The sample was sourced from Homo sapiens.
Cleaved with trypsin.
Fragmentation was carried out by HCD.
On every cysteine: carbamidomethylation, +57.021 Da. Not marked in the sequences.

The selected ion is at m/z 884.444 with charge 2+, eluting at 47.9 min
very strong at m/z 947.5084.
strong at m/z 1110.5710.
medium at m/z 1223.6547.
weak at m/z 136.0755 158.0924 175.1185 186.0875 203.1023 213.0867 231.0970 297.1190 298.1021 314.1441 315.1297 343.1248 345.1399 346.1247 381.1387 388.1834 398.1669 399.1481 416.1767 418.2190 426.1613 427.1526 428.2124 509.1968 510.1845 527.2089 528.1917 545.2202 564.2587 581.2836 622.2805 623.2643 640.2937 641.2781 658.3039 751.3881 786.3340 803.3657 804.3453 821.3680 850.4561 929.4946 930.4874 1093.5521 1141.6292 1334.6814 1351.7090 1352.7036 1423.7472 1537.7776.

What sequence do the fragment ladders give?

The 2+ precursor at m/z 884.444 corresponds to a neutral mass of 1766.873 Da.

The y series is read from the C-terminus and starts from water plus a proton (19.018):
y1 175.1185: +156.1007 = R
y3 418.2190: +243.1005 = a gap that may be D + Q, or E + N, or G + W (this step gives no order)
y4 581.2836: +163.0646 = Y
y6 751.3881: +170.1045 = a gap that may be A + V, or G + L/I (this step gives no order)
y7 850.4561: +99.0680 = V
y8 947.5084: +97.0523 = P
y9 1110.5710: +163.0626 = Y
y10 1223.6547: +113.0837 = L/I
y11 1352.7036: +129.0489 = a gap consistent with E
y12 1423.7472: +71.0436 = A
y13 1537.7776: +114.0304 = N
From: last y ion; to: whole peptide (MH+); difference: 230.10 = a gap that may be E + T, or M + V (this step gives no order)

From the N-terminus, the b series, with one proton (1.007) as its origin:
b2 231.0970: +230.0897 = a gap that may be E + T, or M + V (this step gives no order)
b3 345.1399: +114.0429 = N
b4 416.1767: +71.0368 = A
b5 545.2202: +129.0435 = a gap consistent with E
b6 658.3039: +113.0837 = L/I
b7 821.3680: +163.0641 = Y

Sequence with mass gaps: [230.0897 Da]NA[129.0435 Da]LYPV[170.1045 Da]Y[243.1005 Da]R. Any L could be I.

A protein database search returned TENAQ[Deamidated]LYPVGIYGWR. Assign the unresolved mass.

230.0897 Da is TE, whose residues add up to 230.090.
129.0435 Da is Q[Deamidated], whose residues add up to 129.043.
170.1045 Da is GI, whose residues add up to 170.106.
243.1005 Da is GW, whose residues add up to 243.101.
The whole peptide comes to 1766.863 Da, against 1766.873 measured.

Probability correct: 0.90
Fragment assignments: 136.0755 -> imm Y, 158.0924 -> y1-NH3+, 175.1185 -> y1+, 186.0875 -> int NA, 203.1023 -> a2+, 213.0867 -> b2-H2O+, 231.0970 -> b2+, 297.1190 -> int ENA-H2O, 315.1297 -> int ENA, 345.1399 -> b3+, 388.1834 -> a4+, 398.1669 -> b4-H2O+, 399.1481 -> b4-NH3+, 416.1767 -> b4+, 418.2190 -> y3+, 428.2124 -> int NAQ[Deamidated]L, 527.2089 -> b5-H2O+, 528.1917 -> b5-NH3+, 545.2202 -> b5+, 564.2587 -> y4-NH3+, 581.2836 -> y4+, 640.2937 -> b6-H2O+, 641.2781 -> b6-NH3+, 658.3039 -> b6+, 751.3881 -> y6+, 804.3453 -> b7-NH3+, 821.3680 -> b7+, 850.4561 -> y7+, 930.4874 -> y8-NH3+, 947.5084 -> y8+, 1093.5521 -> y9-NH3+, 1110.5710 -> y9+, 1223.6547 -> y10+, 1352.7036 -> y11+, 1423.7472 -> y12+, 1537.7776 -> y13+